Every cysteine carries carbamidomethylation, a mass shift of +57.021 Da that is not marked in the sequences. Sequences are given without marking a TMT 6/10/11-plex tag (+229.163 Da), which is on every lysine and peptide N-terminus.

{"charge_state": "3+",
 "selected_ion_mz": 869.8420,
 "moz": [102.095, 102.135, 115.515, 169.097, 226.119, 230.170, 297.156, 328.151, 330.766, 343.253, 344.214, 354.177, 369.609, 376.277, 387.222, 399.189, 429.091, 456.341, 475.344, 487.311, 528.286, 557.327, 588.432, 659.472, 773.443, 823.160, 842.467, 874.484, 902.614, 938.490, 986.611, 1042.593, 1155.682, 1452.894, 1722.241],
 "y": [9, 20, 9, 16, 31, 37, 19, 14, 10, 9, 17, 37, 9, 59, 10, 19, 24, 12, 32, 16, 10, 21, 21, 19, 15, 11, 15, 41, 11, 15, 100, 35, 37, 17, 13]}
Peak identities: 986.611 y7 | 376.277 y1 | 874.484 b7 | 230.170 tag ion | 354.177 int PQAG | 1155.682 b10 | 1042.593 b9 | 475.344 y2 | 226.119 int PQ | 588.432 y3 | 297.156 int PQA | 399.189 int PTEA | 659.472 y4 | 1452.894 y12 | 487.311 b3 | 169.097 int PA | 773.443 b6 | 328.151 int PTE
Sequences that fit:
1. GSITQGTPALPQAGIPTEALVK (prob. 0.90)
Modified residues: only the fixed ones | Backbone bonds with an ion: 10 of 21 | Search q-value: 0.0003 | Protein match: Nuclear receptor co-repressor 1 (Ncor1, A0ABK0M011) | Protein positions: 1254-1275

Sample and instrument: The sample originates from Rattus norvegicus. The sample: strain: INS-1E; material: cell lysate; medium: Krebs-Ringer bicarbonate HEPES buffer; multiplexed conditions: high glucose 16.7 mM and low glucose 2.5 mM at 5, 30 and 60 min. Peptides were produced with trypsin as the protease. Recorded on LTQ Orbitrap Elite.